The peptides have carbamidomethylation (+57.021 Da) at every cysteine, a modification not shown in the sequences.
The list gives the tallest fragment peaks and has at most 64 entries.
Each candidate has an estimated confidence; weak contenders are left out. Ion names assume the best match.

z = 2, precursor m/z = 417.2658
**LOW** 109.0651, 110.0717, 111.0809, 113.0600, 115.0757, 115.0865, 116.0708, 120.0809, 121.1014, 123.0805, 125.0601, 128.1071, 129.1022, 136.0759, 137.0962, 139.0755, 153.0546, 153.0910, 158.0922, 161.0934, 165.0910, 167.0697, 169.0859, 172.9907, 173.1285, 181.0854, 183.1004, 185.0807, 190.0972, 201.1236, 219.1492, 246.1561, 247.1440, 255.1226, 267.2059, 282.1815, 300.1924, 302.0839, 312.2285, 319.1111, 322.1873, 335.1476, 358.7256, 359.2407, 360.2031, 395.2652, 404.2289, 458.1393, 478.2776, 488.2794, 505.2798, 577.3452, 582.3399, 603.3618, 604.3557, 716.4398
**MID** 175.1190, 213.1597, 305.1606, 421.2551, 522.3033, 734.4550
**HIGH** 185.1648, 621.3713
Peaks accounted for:
y1	175.1190
y2	322.1873
y3	421.2551
y4	522.3033
y5	621.3713
y6	734.4550
b2	213.1597
b3	312.2285
y1-NH3	158.0922
y2-NH3	305.1606
y3-NH3	404.2289
y4-NH3	505.2798
y5-H2O	603.3618
y6-H2O	716.4398
y6-H2O 2+	358.7256
b4-H2O	395.2652
a2	185.1648
VT-CO internal	173.1285
VT internal	201.1236
VF-CO internal	219.1492
VF internal	247.1440
VTV-H2O internal	282.1815
VTV internal	300.1924
F immonium	120.0809
Plausible peptides: {"VLVTVFR": 0.99}
Elemental formula: C40H68N10O9 | Calculated mass: 832.5171 Da | Error: -0.0 ppm | Intensity explained: 83% | Protein: Elongator complex protein 1 (Elp1, Q7TT37) | Taxon: Mus musculus

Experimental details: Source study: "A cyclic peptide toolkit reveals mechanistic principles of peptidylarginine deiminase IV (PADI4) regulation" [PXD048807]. Sample: Mus musculus. Experimental condition: strain: E14 mouse embryonic stem cells; material: cell lysate; genotype: stable expression of human PADI4; extract: cyclic peptide pull-down. Digestion of the proteins employed trypsin. MS2 spectra: HCD, acquired on Q Exactive.